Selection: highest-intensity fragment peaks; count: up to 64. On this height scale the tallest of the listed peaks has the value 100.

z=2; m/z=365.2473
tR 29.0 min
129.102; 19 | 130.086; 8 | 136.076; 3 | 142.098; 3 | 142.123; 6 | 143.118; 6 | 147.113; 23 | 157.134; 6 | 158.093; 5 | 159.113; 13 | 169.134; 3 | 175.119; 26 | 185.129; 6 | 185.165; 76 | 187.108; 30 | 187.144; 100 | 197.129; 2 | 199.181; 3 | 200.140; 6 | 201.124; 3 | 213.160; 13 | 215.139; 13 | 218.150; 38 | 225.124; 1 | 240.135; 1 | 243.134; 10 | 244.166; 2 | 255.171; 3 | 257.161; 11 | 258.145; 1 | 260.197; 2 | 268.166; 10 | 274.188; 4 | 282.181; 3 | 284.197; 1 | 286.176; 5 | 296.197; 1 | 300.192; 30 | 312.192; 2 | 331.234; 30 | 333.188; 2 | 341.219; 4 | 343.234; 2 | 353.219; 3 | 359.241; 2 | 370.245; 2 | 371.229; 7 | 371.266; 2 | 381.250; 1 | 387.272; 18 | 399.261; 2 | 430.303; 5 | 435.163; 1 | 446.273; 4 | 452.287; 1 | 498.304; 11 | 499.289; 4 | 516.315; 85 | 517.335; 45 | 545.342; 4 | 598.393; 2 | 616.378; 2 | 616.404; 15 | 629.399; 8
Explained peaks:
147.113 → y1
218.150 → y2
331.234 → y3
430.303 → y4
517.335 → y5
616.404 → y6
213.160 → b2
300.192 → b3
399.261 → b4
129.102 → y1-H2O
130.086 → y1-NH3
200.140 → y2-H2O
201.124 → y2-NH3
598.393 → y6-H2O
282.181 → b3-H2O
381.250 → b4-H2O
185.165 → a2
371.266 → a4
268.166 → int. VSV-H2O
284.197 → int. VLA
286.176 → int. VSV
371.229 → int. SVLA
ID: LVSVLAK
Match probability: 99%
PTMs: none
Bonds covered: 6 of 6
Protein match: nitrite reductase (cytochrome; ammonia-forming) (nrfA, A0AA86AM55)
Protein positions: 428-434

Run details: The study's record names Sulfurospirillum multivorans and Sulfurospirillum cavolei NBRC 109482. Sample details: material: cells; extract: crude extract, short SDS gel cleanup. The digest was prepared with trypsin. Precursors were fragmented using HCD; instrument: Orbitrap Fusion.